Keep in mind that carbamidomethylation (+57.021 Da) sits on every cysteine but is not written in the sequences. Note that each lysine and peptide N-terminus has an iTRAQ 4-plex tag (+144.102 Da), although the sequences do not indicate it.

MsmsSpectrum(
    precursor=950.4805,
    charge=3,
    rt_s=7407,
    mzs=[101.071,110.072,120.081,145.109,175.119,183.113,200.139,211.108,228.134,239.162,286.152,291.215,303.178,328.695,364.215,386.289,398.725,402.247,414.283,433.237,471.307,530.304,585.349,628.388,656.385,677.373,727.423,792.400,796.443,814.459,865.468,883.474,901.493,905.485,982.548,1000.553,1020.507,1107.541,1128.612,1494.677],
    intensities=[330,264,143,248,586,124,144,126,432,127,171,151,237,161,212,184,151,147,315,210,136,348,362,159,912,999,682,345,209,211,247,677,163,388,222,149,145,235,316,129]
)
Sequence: IGVGGGAASSVQVQGDNTSDLDFGAVQR
Match probability: 0.99
Precursor mass error: +4.3 ppm
Intensity explained: 85%
Bond coverage: 19 of 27
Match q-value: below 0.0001
Protein match: Phosphoribosylformylglycinamidine synthase (Pfas, Q5SUR0)
Protein positions: 459-486
Order taken from the database: I1-V3, V13-Q14, G15-T18, G24-A25
Matched peaks: 101.07 Q immonium, 120.08 F immonium, 145.11 intact tag, 175.12 y1, 200.14 internal-VQ-CO, 228.13 internal-VQ, 286.15 y2-NH3, 303.18 y2, 386.29 a3, 402.25 y3, 414.28 b3, 471.31 b4, 530.30 y5, 585.35 b6, 628.39 a7, 656.39 b7, 677.37 y6, 727.42 b8, 792.40 y7, 796.44 b9-H2O, 814.46 b9, 883.47 b10-H2O, 901.49 b10, 905.49 y8, 982.55 b11-H2O, 1000.55 b11, 1020.51 y9, 1107.54 y10, 1128.61 b12, 1494.68 y14

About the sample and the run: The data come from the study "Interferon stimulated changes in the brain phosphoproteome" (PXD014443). The sample under study is from Mus musculus. The sample: material: primary astrocytes; extract: singly phosphorylated peptides; fraction: 2. Proteolysis: trypsin. Which instrument? Q Exactive.